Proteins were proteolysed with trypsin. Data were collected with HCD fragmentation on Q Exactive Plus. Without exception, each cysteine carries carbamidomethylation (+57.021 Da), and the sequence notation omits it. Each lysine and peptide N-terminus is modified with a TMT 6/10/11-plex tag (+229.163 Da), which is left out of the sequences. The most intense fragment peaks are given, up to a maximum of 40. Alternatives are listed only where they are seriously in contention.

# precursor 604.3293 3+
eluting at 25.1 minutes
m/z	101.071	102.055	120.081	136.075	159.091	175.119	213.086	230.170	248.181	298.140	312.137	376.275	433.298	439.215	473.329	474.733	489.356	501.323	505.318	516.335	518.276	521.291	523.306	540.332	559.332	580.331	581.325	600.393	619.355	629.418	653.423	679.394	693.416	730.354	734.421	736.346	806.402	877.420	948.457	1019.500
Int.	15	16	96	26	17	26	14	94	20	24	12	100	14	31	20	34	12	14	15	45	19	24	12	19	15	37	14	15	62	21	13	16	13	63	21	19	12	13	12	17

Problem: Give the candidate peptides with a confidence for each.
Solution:
* GSGSPDFAAVLGM[+15.9949]K - 99%

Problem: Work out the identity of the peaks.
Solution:
m/z 376.28: y_1
m/z 523.31: y_2
m/z 580.33: y_3
m/z 693.42: y_4
m/z 518.28: b_4
m/z 730.35: b_6
m/z 877.42: b_7
m/z 948.46: b_8
m/z 1019.50: b_9
m/z 516.34: y_3-CH4SO
m/z 629.42: y_4-CH4SO
m/z 120.08: F immonium
m/z 230.17: whole tag

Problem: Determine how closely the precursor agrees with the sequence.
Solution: Referenced to the computed m/z of 604.3306, the error is -2.2 ppm.

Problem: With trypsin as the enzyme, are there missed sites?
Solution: None.

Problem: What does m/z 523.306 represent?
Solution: m/z 523.306: y_2, the last 2 residues (MK), charge 1+.

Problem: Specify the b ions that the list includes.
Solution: b4, b6, b7, b8 and b9.